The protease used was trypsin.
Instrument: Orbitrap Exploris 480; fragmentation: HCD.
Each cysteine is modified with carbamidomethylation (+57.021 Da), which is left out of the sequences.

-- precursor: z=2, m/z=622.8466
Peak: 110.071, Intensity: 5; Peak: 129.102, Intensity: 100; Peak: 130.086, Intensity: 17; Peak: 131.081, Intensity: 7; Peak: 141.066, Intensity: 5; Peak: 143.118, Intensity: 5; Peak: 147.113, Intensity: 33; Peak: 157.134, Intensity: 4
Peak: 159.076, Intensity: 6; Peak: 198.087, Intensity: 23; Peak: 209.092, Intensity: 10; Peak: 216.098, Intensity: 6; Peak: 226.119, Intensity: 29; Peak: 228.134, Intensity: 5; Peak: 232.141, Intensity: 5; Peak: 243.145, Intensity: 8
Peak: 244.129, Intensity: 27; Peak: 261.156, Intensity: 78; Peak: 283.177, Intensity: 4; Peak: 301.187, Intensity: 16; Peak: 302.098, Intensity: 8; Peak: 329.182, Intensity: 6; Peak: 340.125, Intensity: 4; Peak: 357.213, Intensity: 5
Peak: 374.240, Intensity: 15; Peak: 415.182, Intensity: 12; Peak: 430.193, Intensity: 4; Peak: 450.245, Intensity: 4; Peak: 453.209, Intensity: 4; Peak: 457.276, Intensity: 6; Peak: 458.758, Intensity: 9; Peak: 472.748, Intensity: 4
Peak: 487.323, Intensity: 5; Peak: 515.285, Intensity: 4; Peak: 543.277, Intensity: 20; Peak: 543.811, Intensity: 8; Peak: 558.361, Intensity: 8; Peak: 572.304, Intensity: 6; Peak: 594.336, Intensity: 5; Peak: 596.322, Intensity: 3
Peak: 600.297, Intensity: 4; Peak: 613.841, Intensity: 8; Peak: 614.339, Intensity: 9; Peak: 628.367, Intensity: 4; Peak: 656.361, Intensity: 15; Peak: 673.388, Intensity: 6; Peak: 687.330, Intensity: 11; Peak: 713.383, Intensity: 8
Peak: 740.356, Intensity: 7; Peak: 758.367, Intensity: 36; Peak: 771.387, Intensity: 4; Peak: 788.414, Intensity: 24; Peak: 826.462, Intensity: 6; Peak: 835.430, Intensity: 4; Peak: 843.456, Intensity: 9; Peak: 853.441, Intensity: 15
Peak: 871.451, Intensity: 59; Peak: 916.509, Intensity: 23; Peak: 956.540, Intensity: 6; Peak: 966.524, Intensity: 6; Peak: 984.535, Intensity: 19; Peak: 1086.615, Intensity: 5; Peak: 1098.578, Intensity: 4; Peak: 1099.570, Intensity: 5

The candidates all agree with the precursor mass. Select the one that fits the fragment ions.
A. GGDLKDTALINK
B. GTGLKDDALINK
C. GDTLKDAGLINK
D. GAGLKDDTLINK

B, which is GTGLKDDALINK. A count of matched b and y ions gives 11 for A, 22 for B, 10 for C and 9 for D.

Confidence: secure, 99%
Assigned peaks: y1 147.113, y2 261.156, y3 374.240, y4 487.323, y5 558.361, y6 673.388, y7 788.414, y8 916.509, y8^2 458.758, y10 1086.615, y10^2 543.811, y11^2 594.336, b2 159.076, b3 216.098, b4 329.182, b5 457.276, b6 572.304, b7 687.330, b8 758.367, b9 871.451, b10 984.535, b11 1098.578, y1-18 129.102, y1-17 130.086, y2-18 243.145, y2-17 244.129, y3-17 357.213, y6-17 656.361, y7-17 771.387, y8-17^2 450.245, b2-18 141.066, b3-18 198.087, b8-18 740.356, b9-18 853.441, b10-18 966.524, a2 131.081, a4 301.187, a9 843.456, a10 956.540, prec-18^2 613.841, internal IN 228.134, internal DDA 302.098, internal DDAL 415.182, internal KDDA 430.193, prec-18^2 isotope 614.339